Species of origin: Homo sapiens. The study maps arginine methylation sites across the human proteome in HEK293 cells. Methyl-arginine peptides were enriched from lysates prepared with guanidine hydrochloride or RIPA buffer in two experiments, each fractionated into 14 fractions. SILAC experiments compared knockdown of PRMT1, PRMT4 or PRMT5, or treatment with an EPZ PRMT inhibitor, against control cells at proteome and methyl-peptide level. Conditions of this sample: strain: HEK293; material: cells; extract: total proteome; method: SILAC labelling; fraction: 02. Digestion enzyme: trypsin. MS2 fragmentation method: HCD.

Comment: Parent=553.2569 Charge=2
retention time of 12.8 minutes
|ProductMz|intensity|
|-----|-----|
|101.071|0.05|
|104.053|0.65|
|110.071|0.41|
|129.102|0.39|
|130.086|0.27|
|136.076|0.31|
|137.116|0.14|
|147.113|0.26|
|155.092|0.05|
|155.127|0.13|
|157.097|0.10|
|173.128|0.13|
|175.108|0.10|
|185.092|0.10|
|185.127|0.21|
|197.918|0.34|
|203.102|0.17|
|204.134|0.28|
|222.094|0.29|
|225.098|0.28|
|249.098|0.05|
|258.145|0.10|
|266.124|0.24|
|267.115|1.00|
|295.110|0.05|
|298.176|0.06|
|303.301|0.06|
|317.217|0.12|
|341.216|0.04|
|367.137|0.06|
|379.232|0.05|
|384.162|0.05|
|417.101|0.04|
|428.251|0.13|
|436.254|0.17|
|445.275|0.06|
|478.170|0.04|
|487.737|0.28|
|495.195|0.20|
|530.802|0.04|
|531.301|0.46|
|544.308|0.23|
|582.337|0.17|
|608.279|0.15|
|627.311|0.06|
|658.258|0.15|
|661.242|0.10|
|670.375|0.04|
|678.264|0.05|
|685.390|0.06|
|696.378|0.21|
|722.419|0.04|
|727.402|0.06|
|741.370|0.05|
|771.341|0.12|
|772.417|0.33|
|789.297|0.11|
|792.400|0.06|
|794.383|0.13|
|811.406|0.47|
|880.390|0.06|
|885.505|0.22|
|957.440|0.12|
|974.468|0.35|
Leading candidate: MYDNHQLGK [very strong, 99%]
Modified residues: none
Molecular formula: C47H72N14O15S
Intensity explained: 57%
Backbone bonds with an ion: 8 of 8
Protein's organism: Homo sapiens
Order not fixed by the main ion series: none
Fragment annotation:
147.113,y1 +K
204.134,y2 +G
317.217,y3 +L
445.275,y4 +Q
582.337,y5 +H
696.378,y6 +N
811.406,y7 +D
974.468,y8 +Y
487.737,y8^2
295.110,b2 +MY
661.242,b5 +DNH
789.297,b6 +Q
129.102,y1-H2O
130.086,y1-NH3
428.251,y4-NH3
794.383,y7-NH3
957.440,y8-NH3
267.115,a2
266.124,HQ internal
367.137,DNH internal
495.195,DNHQ internal
101.071,imm Q
104.053,imm M
110.071,imm H
136.076,imm Y